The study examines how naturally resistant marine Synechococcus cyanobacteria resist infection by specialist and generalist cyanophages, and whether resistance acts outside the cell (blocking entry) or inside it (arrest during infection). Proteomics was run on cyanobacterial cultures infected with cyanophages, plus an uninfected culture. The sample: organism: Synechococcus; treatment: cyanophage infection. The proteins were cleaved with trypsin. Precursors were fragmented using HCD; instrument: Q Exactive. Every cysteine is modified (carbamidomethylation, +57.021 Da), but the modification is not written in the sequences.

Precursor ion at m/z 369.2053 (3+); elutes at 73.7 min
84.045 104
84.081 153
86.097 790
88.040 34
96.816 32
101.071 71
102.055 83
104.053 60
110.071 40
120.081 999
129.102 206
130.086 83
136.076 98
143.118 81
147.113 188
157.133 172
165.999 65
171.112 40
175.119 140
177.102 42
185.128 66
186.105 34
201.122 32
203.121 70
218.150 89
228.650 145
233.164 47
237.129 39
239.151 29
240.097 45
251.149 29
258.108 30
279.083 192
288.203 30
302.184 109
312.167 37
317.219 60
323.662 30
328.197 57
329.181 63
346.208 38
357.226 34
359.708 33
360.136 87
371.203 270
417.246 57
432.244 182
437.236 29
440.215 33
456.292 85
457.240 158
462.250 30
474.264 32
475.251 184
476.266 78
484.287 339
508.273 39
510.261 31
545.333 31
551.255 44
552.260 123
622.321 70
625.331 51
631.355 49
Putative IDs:
* VRDLFEQAK, probability 99%
Modifications: none; Monoisotopic mass: 1104.5928 Da; Mass error: +1.2 ppm; Share of listed intensity explained: 63%; Bond coverage: 6 of 8
Fragment assignments: 84.05 Imm-E-H2O, 84.08 Imm-K-NH3, 86.10 Imm-L/I, 88.04 Imm-D, 101.07 Imm-Q, 102.06 Imm-E, 120.08 b2-NH3++, 129.10 y1-H2O+, 130.09 y1-NH3+, 147.11 y1+, 177.10 b3-H2O++, 186.11 b3++, 201.12 y2-NH3+, 218.15 y2+, 239.15 b2-NH3+, 240.10 int EQ-H2O, 258.11 int EQ, 328.20 y3-H2O+, 329.18 y3-NH3+, 346.21 y3+, 371.20 b3+, 456.29 a4+, 457.24 y4-H2O+, 475.25 y4+, 484.29 b4+, 622.32 y5+, 631.36 b5+